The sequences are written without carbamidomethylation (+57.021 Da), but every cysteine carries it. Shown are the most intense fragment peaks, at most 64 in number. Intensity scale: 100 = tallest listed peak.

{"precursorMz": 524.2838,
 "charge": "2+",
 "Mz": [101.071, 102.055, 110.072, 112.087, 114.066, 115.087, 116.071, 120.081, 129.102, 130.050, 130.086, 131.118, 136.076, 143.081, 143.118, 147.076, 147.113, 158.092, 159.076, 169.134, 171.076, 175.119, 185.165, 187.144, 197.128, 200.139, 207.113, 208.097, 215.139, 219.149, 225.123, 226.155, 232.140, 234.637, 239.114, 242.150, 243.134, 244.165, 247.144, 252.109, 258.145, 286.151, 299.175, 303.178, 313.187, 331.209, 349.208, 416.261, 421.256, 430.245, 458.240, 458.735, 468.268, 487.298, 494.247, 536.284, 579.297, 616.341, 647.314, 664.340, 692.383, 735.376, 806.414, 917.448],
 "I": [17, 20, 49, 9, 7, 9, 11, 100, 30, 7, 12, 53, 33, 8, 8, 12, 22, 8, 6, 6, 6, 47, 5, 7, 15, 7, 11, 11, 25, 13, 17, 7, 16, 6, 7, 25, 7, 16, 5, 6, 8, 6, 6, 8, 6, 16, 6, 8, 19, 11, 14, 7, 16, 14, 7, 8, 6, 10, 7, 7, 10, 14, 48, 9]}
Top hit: LQAAQDFVR - 99%
PTMs: none
Calculated monoisotopic mass: 1046.5509 Da
Bond coverage: 6 of 8
Source protein: Inter-alpha-trypsin inhibitor heavy chain H1 (Itih1, B2RYM3)
Organism: Rattus norvegicus
Neutral mass: 1046.553 Da
Termini: one end was not made by the enzyme
Residues whose order the peaks leave open: L1-Q2, F7-V8
Annotation:
- y1, 175.119
- y3, 421.256
- y4, 536.284
- y5, 664.340
- y6, 735.376
- y7, 806.414
- b2, 242.150
- b3, 313.187
- y1-NH3, 158.092
- y5-NH3, 647.314
- y8-NH3, 917.448
- y8-H2O++, 458.735
- b2-NH3, 225.123
- imm Q, 101.071
- imm R-NH3, 112.087
- imm F, 120.081

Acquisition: Organism(s): Rattus norvegicus. Conditions of this sample: method: nanoLC-MS/MS, data-dependent acquisition, label-free. Cleavage enzyme: trypsin.